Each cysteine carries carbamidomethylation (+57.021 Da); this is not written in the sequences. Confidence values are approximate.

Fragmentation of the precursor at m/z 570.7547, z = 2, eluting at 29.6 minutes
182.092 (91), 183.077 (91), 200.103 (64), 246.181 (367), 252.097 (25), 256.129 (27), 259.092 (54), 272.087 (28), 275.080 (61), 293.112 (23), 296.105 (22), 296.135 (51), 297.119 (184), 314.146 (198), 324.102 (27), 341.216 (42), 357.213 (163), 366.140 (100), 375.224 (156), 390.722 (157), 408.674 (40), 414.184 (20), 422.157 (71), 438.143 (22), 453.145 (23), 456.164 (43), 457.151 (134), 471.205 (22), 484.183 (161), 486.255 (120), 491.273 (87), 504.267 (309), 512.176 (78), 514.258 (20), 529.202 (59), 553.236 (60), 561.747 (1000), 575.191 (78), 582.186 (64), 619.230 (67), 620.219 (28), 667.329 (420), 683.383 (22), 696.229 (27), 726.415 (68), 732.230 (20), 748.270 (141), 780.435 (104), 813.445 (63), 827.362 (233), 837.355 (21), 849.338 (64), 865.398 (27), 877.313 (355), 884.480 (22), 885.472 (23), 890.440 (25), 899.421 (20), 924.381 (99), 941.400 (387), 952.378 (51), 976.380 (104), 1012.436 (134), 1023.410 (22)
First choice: QANCYEEVK
Confidence: 99%
Competing matches: n/a
PTMs: only the fixed ones | Elemental formula: C47H73N13O18S | Precursor error: +2.7 ppm | Cleavages seen: 7 of 8 | Neutral mass: 1139.495 Da
Peak identities: b2-H2O 182.09, b2-NH3 183.08, b2 200.10, y2 246.18, int. EE 259.09, int. NC 275.08, int. YE 293.11, int. CY-CO 296.11, b3-H2O 296.14, b3-NH3 297.12, b3 314.15, int. CY 324.10, y3-H2O 357.21, y3 375.22, y6²⁺ 414.18, int. YEE 422.16, int. NCY 438.14, int. CYE 453.15, b4-H2O 456.16, b4-NH3 457.15, y7²⁺ 471.21, y4-H2O 486.26, y4 504.27, p-H2O²⁺ 561.75, int. CYEE 582.19, b5-H2O 619.23, b5-NH3 620.22, y5 667.33, b6-H2O 748.27, y6 827.36, b7-H2O 877.31, y7-NH3 924.38, y7 941.40, b8-H2O 976.38, y8 1012.44

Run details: Sample organism: Homo sapiens. Experimental condition: material: cell lysate tryptic digest; method: 1D RP UHPLC-MS/MS, 240 min gradient. How were the ions fragmented? By HCD.